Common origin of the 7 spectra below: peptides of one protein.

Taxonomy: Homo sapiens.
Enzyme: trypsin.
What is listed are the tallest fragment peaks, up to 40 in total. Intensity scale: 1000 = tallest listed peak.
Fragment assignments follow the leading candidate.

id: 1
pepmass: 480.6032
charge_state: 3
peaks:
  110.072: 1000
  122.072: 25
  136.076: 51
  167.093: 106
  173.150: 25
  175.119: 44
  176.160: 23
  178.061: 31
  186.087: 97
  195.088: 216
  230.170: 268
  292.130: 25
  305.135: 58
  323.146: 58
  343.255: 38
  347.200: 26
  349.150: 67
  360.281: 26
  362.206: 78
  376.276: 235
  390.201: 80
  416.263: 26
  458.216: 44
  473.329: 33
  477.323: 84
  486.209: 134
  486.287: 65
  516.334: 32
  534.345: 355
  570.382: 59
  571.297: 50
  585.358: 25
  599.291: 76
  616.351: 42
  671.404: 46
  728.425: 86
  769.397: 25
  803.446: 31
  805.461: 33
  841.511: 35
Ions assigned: 376.28 y1; 477.32 y2; 534.35 y3; 671.40 y4; 728.43 y5; 841.51 y6; 195.09 b2; 323.15 b3; 486.21 b4; 599.29 b5; 769.40 b7; 516.33 y3-H2O; 305.14 b3-H2O; 167.09 a2; 458.22 a4; 571.30 a5; 186.09 GQ internal; 292.13 QY internal; 349.15 GQY internal; 110.07 H immonium; 136.08 Y immonium; 230.17 cleaved tag
First choice: HGQYLIGHGTK(tmt) 99%

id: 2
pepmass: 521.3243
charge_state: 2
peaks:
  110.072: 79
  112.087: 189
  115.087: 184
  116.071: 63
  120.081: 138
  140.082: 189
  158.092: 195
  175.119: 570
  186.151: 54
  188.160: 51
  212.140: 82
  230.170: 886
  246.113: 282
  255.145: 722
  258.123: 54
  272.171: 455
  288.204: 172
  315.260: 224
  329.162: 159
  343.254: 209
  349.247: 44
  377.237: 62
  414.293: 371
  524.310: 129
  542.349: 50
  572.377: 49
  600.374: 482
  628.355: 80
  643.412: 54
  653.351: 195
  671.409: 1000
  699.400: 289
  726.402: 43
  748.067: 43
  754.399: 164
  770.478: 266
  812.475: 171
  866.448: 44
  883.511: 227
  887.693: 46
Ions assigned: 175.12 y1; 272.17 y2; 628.36 y5; 699.40 y6; 343.25 b1; 414.29 b2; 600.37 b3; 671.41 b4; 770.48 b5; 158.09 y1-NH3; 255.15 y2-NH3; 315.26 a1; 572.38 a3; 643.41 a4; 258.12 AW internal; 329.16 AWA internal; 112.09 R-NH3 immonium; 230.17 cleaved tag
First choice: (tmt)-LAWAVPR 99%

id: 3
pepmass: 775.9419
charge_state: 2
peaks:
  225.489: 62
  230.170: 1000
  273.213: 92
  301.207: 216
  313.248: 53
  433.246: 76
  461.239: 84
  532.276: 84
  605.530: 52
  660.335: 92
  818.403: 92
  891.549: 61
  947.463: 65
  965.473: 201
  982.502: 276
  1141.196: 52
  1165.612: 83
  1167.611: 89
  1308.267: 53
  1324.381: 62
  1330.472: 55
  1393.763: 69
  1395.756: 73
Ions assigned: 891.55 y6; 301.21 b1; 461.24 b2; 532.28 b3; 660.34 b4; 818.40 b6; 965.47 b7; 947.46 b7-H2O; 273.21 a1; 433.25 a2; 230.17 cleaved tag
First choice: (tmt)-AC(cam)AQGTFK(tmt)PL 99%

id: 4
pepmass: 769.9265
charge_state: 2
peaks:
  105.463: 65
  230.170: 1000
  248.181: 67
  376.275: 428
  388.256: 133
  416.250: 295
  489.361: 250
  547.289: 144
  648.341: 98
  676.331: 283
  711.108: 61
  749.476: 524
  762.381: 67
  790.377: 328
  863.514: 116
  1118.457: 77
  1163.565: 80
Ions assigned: 376.28 y1; 489.36 y2; 749.48 y4; 863.51 y5; 416.25 b1; 547.29 b2; 676.33 b3; 790.38 b4; 1163.57 b7; 388.26 a1; 648.34 a3; 762.38 a4; 230.17 cleaved tag
First choice: (tmt)-WMENPYIK(tmt) 99%

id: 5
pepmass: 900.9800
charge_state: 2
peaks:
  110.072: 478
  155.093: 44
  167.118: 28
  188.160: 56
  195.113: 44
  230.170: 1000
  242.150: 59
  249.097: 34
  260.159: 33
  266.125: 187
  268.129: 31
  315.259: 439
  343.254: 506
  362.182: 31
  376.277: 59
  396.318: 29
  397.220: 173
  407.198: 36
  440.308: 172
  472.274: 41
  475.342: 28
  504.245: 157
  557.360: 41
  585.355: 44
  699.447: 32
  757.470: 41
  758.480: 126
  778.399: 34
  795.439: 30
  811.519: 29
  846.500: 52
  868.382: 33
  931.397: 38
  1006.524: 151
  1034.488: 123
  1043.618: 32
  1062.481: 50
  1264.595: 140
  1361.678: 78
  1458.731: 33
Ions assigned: 260.16 y2; 397.22 y3; 795.44 y7; 1264.60 y11; 1361.68 y12; 1458.73 y13; 343.25 b1; 440.31 b2; 846.50 b6; 1006.52 b7; 242.15 y2-H2O; 778.40 y7-NH3; 315.26 a1; 167.12 PP-CO internal; 195.11 PP internal; 266.13 HQ internal; 504.25 PPPPD internal; 110.07 H immonium; 230.17 cleaved tag
First choice: (tmt)-LPPPPDC(cam)PTSLHQL 99%

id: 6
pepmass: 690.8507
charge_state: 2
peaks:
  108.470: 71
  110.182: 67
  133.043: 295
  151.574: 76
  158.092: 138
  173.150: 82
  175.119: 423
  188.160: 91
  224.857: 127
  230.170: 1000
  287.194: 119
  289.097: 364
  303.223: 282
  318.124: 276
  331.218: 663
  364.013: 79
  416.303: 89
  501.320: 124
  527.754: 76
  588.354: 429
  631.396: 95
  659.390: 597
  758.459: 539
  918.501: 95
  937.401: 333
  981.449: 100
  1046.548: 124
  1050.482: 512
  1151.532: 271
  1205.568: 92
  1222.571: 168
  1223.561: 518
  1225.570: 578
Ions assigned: 175.12 y1; 937.40 y8; 1050.48 y9; 331.22 b1; 501.32 b3; 588.35 b4; 659.39 b5; 758.46 b6; 918.50 b7; 1046.55 b8; 158.09 y1-NH3; 318.12 y2-NH3; 303.22 a1; 416.30 a2; 631.40 a5; 289.10 C(cam)Q internal; 133.04 C(cam) immonium; 230.17 cleaved tag
First choice: (tmt)-TIGSAVC(cam)QC(cam)R 99%

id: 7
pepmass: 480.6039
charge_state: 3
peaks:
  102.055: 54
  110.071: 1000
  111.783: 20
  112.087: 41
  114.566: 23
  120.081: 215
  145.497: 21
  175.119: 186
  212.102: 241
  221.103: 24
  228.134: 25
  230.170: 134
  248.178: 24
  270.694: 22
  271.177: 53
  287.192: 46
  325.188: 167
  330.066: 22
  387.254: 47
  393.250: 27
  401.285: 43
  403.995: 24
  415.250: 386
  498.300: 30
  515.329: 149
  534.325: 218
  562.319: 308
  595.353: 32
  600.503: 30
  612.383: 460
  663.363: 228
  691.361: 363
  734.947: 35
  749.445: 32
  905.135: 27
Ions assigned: 175.12 y1; 401.29 y3; 515.33 y4; 612.38 y5; 749.45 y6; 287.19 b1; 415.25 b2; 562.32 b3; 691.36 b4; 271.18 y2-NH3; 498.30 y4-NH3; 595.35 y5-NH3; 387.25 a2; 534.33 a3; 663.36 a4; 212.10 PN internal; 228.13 NI internal; 325.19 PNI internal; 102.06 E immonium; 110.07 H immonium; 112.09 R-NH3 immonium; 120.08 F immonium; 230.17 cleaved tag
First choice: (tmt)-GQFEHPNIIR 99%

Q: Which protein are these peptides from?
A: Ephrin type-B receptor 4 (EPHB4, P54760).

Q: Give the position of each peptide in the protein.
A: WMENPYIK (130-137), ACAQGTFKPL (270-279), TIGSAVCQCR (296-305), LAWAVPR (452-458), HGQYLIGHGTK (578-588), GQFEHPNIIR (669-678), LPPPPDCPTSLHQL (839-852).

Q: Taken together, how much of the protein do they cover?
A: 7% coverage, from 70 of 987 residues.